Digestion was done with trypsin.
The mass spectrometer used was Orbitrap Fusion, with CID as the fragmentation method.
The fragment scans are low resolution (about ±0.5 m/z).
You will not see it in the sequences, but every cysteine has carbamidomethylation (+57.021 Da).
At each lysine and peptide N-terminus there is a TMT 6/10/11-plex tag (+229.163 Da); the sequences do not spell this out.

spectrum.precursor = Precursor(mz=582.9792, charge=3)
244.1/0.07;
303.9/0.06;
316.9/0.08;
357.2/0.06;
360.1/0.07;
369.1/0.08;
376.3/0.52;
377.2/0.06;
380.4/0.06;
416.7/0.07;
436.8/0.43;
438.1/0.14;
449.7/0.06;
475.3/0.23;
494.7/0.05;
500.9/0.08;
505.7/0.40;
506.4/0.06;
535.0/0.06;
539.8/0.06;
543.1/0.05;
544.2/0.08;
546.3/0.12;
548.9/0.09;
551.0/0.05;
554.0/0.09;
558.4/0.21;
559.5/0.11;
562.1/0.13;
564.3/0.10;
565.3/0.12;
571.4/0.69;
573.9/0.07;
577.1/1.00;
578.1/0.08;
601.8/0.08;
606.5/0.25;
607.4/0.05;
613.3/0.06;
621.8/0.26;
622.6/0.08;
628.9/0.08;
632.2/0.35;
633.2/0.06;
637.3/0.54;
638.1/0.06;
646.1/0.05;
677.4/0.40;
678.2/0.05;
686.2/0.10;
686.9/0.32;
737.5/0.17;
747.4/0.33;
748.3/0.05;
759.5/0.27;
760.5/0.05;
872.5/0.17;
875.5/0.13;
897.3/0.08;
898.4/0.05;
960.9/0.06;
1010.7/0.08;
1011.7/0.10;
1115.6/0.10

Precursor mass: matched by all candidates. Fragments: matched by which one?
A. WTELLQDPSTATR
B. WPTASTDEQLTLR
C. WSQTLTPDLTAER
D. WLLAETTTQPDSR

Choose A, WTELLQDPSTATR. b and y ions matched: 13 for A, 4 for B, 4 for C and 3 for D.

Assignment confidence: 98%
Matched peaks:
632.2,y6
316.9,y6++
747.4,y7
875.5,y8
438.1,y8++
494.7,y9++
759.5,b4
872.5,b5
436.8,b5++
500.9,b6++
1115.6,b7
558.4,b7++
577.1,precursor-H2O+++
633.2,y6 isotope
748.3,y7 isotope
760.5,b4 isotope